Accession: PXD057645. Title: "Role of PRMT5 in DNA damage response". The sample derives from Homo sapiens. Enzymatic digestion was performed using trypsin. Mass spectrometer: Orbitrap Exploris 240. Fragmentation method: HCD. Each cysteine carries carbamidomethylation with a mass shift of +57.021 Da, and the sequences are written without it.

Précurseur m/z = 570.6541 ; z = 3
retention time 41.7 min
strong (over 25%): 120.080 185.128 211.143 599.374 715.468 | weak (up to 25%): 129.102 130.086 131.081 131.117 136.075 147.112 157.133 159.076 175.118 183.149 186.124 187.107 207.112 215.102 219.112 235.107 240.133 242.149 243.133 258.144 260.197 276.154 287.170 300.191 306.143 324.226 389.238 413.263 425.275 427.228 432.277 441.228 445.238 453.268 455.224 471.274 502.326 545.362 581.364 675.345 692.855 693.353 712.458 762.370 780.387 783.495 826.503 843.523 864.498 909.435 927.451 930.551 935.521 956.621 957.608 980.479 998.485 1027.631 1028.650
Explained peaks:
| m/z | ion |
|---|---|
| 147.11 | y1 +K |
| 276.15 | y2 +E |
| 389.24 | y3 +I |
| 502.33 | y4 +L |
| 599.37 | y5 +P |
| 300.19 | y5++ |
| 712.46 | y6 +I |
| 783.50 | y7 +A |
| 159.08 | b2 +TG |
| 445.24 | b5 +TGK |
| 693.35 | b7 +TF |
| 780.39 | b8 +S |
| 927.45 | b9 +F |
| 998.49 | b10 +A |
| 129.10 | y1-H2O |
| 130.09 | y1-NH3 |
| 258.14 | y2-H2O |
| 581.36 | y5-H2O |
| 427.23 | b5-H2O |
| 675.35 | b7-H2O |
| 762.37 | b8-H2O |
| 909.44 | b9-H2O |
| 455.22 | b9-H2O++ |
| 980.48 | b10-H2O |
| 131.08 | a2 |
| 157.13 | AI-CO internal |
| 183.15 | IP-CO internal |
| 185.13 | AI internal |
| 186.12 | GK internal |
| 207.11 | FS-CO internal |
| 211.14 | IP internal |
| 219.11 | FA internal |
| 235.11 | FS internal |
| 243.13 | IE internal |
| 287.17 | TGK internal |
| 306.14 | SFA internal |
| 324.23 | IPL internal |
| 453.27 | PLIE internal |
| 120.08 | immonium F |
Proposed sequence: TGTGKTFSFAIPLIEK (confident)
Calculated mass: 1708.9400 Da | Error: +0.3 ppm | Matched intensity: 78% | Protein's organism: Homo sapiens | Precursor neutral mass: 1708.940 Da